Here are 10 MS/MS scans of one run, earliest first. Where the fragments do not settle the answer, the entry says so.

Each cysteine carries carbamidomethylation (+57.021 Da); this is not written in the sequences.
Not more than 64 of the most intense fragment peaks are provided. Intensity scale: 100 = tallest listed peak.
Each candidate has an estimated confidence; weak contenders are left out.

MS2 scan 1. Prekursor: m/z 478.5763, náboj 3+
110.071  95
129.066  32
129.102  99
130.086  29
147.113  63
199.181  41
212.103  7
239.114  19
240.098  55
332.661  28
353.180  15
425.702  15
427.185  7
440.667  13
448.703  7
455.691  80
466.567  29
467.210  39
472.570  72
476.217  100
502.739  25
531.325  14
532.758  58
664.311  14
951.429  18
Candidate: QQIITADHDQHK
Match confidence: 90%
Also possible: nothing close
Assigned peaks: y1+ +K at 147.113; y5+ at 664.311; y5++ at 332.661; y8+ +TAD at 951.429; y8++ at 476.217; y9++ +I at 532.758; y1-H2O+ at 129.102; y1-NH3+ at 130.086; y8-H2O++ at 467.210; b2-H2O+ at 239.114; b2-NH3+ at 240.098; b3-NH3+ at 353.180; b9-H2O++ at 502.739; precursor-H2O+++ at 472.570; immonium H at 110.071

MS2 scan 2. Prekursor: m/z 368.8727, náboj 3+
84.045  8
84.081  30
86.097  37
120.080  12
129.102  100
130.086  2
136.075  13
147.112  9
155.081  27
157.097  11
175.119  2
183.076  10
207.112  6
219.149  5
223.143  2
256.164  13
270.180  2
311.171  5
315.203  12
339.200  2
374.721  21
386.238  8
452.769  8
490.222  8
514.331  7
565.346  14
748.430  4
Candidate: EAGVAYKAPAK
Match confidence: 98%
Also possible: nothing close
Assigned peaks: y1+ +K at 147.112; y3+ +PA at 315.203; y4+ +A at 386.238; y5+ +K at 514.331; y6++ +Y at 339.200; y7+ +A at 748.430; y7++ at 374.721; y9++ +GV at 452.769; y1-H2O+ at 129.102; y1-NH3+ at 130.086; b2-H2O+ at 183.076; immonium E-H2O at 84.045; immonium K-NH3 at 84.081; immonium Y at 136.075

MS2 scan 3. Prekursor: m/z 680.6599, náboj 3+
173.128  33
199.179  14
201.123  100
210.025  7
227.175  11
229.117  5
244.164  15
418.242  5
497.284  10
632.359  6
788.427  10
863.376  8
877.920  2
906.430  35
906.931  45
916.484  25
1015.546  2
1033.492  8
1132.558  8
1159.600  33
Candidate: DIGPNDYHGGEGPVSVTTPK
Match confidence: 60%
Also possible: other 40%
Assigned peaks: y2+ +PK at 244.164; y6+ at 632.359; y17++ at 877.920; y18++ +G at 906.430; b2+ +DI at 229.117; a2+ at 201.123; y18++ M+1 at 906.931
Likely interfering peptide: TVGSVQQELATAR, charge 2, m/z 680.36; its peaks: y4+ at 418.242; y7+ at 788.427; y8+ at 916.484; y9+ at 1015.546; y11+ at 1159.600

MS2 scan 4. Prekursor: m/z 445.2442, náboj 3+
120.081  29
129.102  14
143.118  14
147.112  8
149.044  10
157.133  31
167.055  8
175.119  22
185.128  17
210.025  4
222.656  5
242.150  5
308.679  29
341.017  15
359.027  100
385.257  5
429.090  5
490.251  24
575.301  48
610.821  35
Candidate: LAGIFTDGDLRR
Match confidence: 99%
Also possible: nothing close
Assigned peaks: y1+ +R at 175.119; y3++ +LR at 222.656; y5++ +GD at 308.679; y8++ +FTD at 490.251; y10++ +GI at 575.301; y11++ +A at 610.821; b2+ +LA at 185.128; b3+ +G at 242.150; a2+ at 157.133; immonium F at 120.081

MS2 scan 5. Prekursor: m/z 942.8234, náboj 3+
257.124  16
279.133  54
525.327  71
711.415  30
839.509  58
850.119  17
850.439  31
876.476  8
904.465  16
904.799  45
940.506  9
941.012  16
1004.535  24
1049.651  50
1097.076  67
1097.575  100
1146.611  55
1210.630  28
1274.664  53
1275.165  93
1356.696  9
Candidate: RVEVNLKPIPGQQYEQQGQVQQYP
Match confidence: 90%
Also possible: nothing close
Assigned peaks: y2+ +YP at 279.133; b6+ at 711.415; b7+ +K at 839.509; b9+ +PI at 1049.651; b9++ at 525.327; b15++ at 876.476; b16++ +Q at 940.506; b17++ +Q at 1004.535; b19++ +GQ at 1097.076; b20++ +V at 1146.611; b21++ +Q at 1210.630; b22++ +Q at 1274.664; int(QQ) at 257.124; b16++ M+1 at 941.012; b19++ M+1 at 1097.575; b22++ M+1 at 1275.165

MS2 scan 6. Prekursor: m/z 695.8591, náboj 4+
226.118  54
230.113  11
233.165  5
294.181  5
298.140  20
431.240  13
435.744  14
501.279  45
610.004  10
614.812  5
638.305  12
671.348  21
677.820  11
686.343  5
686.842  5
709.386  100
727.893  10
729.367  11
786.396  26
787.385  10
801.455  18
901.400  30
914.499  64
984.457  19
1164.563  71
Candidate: MLAHGASSTQITQIITLLNDHTVCR
Match confidence: 60%
Also possible: other 40%
Assigned peaks: y7+ at 901.400; y10++ +TLL at 614.812; y11++ +I at 671.348; y12++ +I at 727.893; b10+ at 984.457

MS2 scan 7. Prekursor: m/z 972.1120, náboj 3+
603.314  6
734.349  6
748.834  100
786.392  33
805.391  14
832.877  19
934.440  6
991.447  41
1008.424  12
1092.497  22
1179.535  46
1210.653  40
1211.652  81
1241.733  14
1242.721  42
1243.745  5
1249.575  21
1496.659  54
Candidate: YNGVEAM(+15.99)EVLGAPAPGYSTGEAMAEVER
Match confidence: 90%
Also possible: nothing close
Assigned peaks: y5+ at 603.314; y6+ +M at 734.349; y7+ +A at 805.391; y8+ +E at 934.440; y9+ +G at 991.447; y10+ +T at 1092.497; y14+ at 1496.659; y14++ at 748.834; y16++ +PA at 832.877; b11+ at 1179.535

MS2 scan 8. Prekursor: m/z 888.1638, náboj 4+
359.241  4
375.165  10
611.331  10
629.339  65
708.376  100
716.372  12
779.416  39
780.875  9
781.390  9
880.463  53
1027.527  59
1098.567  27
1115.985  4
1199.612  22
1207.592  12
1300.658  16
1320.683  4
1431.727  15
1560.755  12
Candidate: KNSLWPYNFGLSCCYVEMTTAFTAPHDIAR
Match confidence: 90%
Also possible: nothing close
Assigned peaks: y3+ +IAR at 359.241; y5+ +HD at 611.331; y6+ +P at 708.376; y7+ +A at 779.416; y8+ +T at 880.463; y9+ +F at 1027.527; y10+ +A at 1098.567; y11+ +T at 1199.612; y12+ +T at 1300.658; y13+ +M at 1431.727; y14+ +E at 1560.755; y14++ at 780.875; b5+ at 629.339; b10+ at 1207.592; b11+ +L at 1320.683; int(PYN) at 375.165

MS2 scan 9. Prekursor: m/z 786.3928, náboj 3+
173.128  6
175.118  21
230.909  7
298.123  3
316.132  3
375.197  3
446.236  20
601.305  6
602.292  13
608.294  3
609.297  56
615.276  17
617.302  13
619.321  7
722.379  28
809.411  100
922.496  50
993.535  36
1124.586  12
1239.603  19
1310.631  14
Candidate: QKQYAPMSIADMALSLYAAER
Match confidence: 99%
Also possible: nothing close
Assigned peaks: y1+ +R at 175.118; y3+ +AE at 375.197; y4+ +A at 446.236; y5+ +Y at 609.297; y6+ +L at 722.379; y7+ +S at 809.411; y8+ +L at 922.496; y9+ +A at 993.535; y10+ +M at 1124.586; y11+ +D at 1239.603; y12+ +A at 1310.631; b5+ at 619.321; b11++ at 617.302; b5-H2O+ at 601.305; b5-NH3+ at 602.292; b11-H2O++ at 608.294; int(PMS-H2O) at 298.123; int(PMS) at 316.132; int(PMSIAD) at 615.276

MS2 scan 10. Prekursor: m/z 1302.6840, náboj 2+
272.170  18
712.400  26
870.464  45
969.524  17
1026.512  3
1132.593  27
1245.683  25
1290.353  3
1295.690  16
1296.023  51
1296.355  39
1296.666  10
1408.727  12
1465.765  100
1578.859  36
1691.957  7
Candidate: GLGLAENEELIGYLYVGTPLTEPR
Match confidence: 90%
Also possible: nothing close
Assigned peaks: y2+ +PR at 272.170; y6+ at 712.400; y8+ +GT at 870.464; y9+ +V at 969.524; y10+ +Y at 1132.593; y11+ +L at 1245.683; y12+ +Y at 1408.727; y13+ +G at 1465.765; y14+ +I at 1578.859; y15+ +L at 1691.957; b10+ at 1026.512

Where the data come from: Species sampled: Pseudomonas putida KT2440. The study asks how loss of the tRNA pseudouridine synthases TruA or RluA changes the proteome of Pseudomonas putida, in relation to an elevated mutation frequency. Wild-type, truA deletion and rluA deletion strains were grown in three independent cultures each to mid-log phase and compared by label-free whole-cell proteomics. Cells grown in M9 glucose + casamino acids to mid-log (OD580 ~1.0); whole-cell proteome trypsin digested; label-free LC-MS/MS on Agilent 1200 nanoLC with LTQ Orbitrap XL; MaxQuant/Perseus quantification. The sample: strain: PaW85 (KT2440 isogenic); material: whole cells; genotype: wild type; medium: M9 glucose + casamino acids; time: mid-log phase. enzyme=trypsin. Instrument | LTQ Orbitrap XL.